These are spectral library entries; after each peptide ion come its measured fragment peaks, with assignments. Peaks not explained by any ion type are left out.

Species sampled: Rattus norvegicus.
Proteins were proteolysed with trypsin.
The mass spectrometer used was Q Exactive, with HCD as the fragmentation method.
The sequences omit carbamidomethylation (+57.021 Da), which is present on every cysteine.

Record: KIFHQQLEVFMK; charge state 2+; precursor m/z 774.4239
147.113 748 y1
260.143 155 y2-H2O
278.153 999 y2
285.135 498 internal-FH
389.255 199 b3
413.194 158 internal-FHQ
425.222 858 y3
512.782 432 b8++
524.291 401 y4
526.314 370 b4
562.317 404 b9++
580.299 300 y9++
635.851 172 b10++
653.334 212 y5
653.834 372 y10++
710.379 139 y11++
765.913 145 precursor-NH3++
766.419 256 y6
894.472 266 y7
1005.511 271 y8-NH3
1022.536 574 y8
1024.556 552 b8
1123.625 691 b9
1159.591 504 y9
1270.696 606 b10
1306.660 382 y10
1401.732 223 b11
Probability: 99%

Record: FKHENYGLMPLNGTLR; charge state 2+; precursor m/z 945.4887
175.120 333 y1
395.220 267 b3-H2O
542.276 226 b4
770.451 999 y7
807.904 372 y14++
819.389 163 b6
901.494 450 y8
989.479 338 b8
1071.594 748 y10
1120.531 188 b9
1234.666 326 y11
1348.704 656 y12
1477.747 630 y13
Probability: 99%

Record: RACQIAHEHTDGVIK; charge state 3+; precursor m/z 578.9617
147.113 999 y1
260.196 471 y2
514.289 455 y5-NH3
516.238 205 b4
629.318 205 b5
632.350 159 y6
672.361 178 a6
688.813 184 b12++
700.353 403 b6
738.350 222 b13++
769.424 263 y7
837.412 313 b7
966.459 242 b8
Probability: 99%

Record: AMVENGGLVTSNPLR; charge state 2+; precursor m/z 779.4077
175.090 587 a2
175.118 393 y1
201.124 196 internal-VT
203.085 999 b2
229.118 277 internal-VE
302.153 288 b3
385.255 321 y3
499.299 136 y4
585.231 119 b6-NH3
586.332 349 y5
687.379 905 y6
786.446 858 y7
899.534 248 y8
956.551 397 y9
1013.573 712 y10
1110.582 139 y11-NH3
1127.614 830 y11
1239.624 159 y12-NH3
1256.661 684 y12
1355.718 188 y13
Probability: 99%